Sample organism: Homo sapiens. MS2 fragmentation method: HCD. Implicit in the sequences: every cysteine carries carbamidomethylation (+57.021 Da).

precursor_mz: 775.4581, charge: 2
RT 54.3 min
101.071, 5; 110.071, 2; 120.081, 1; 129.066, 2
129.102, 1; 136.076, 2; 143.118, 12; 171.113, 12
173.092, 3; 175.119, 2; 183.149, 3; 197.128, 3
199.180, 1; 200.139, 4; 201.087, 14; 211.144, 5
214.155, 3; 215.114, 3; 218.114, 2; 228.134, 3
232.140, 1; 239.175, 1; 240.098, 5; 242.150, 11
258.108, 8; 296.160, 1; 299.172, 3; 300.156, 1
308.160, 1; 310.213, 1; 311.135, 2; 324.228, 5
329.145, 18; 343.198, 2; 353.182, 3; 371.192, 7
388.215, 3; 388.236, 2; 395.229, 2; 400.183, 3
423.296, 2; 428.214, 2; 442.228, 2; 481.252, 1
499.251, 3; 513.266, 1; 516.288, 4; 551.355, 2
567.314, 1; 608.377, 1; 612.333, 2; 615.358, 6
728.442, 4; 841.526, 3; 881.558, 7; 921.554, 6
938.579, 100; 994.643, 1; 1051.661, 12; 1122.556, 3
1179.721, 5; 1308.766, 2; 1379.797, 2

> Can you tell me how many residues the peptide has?
15 amino acid residues.

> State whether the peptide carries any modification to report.
Nope.

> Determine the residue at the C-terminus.
Glycine, G.

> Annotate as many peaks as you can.
232.140 -> y2 +RG, 516.288 -> y5 +QGV, 615.358 -> y6 +V, 728.442 -> y7 +L, 841.526 -> y8 +L, 938.579 -> y9 +P, 1051.661 -> y10 +I, 1179.721 -> y11 +Q, 1308.766 -> y12 +E, 1379.797 -> y13 +A, 171.113 -> b2 +AV, 242.150 -> b3 +A, 371.192 -> b4 +E, 499.251 -> b5 +Q, 612.333 -> b6 +I, 215.114 -> y2-NH3, 921.554 -> y9-NH3, 353.182 -> b4-H2O, 143.118 -> a2, 214.155 -> a3, 343.198 -> a4, 173.092 -> int. AE-CO, 183.149 -> int. IP-CO, 200.139 -> int. VQ-CO, 201.087 -> int. AE, 211.144 -> int. IP, 228.134 -> int. VQ, 240.098 -> int. EQ-H2O, 258.108 -> int. EQ, 300.156 -> int. VAE, 311.135 -> int. AEQ-H2O, 324.228 -> int. IPL, 329.145 -> int. AEQ, 423.296 -> int. PLLV, 428.214 -> int. VAEQ, 442.228 -> int. AEQI, 551.355 -> int. PLLVQ, 608.377 -> int. PLLVQG, 101.071 -> imm(Q)

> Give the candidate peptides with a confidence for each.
{"AVAEQIPLLVQGVRG": "99%"}

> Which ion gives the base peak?
The peak at m/z 938.579 belongs to y9, i.e. the last 9 residues (PLLVQGVRG), charge 1+.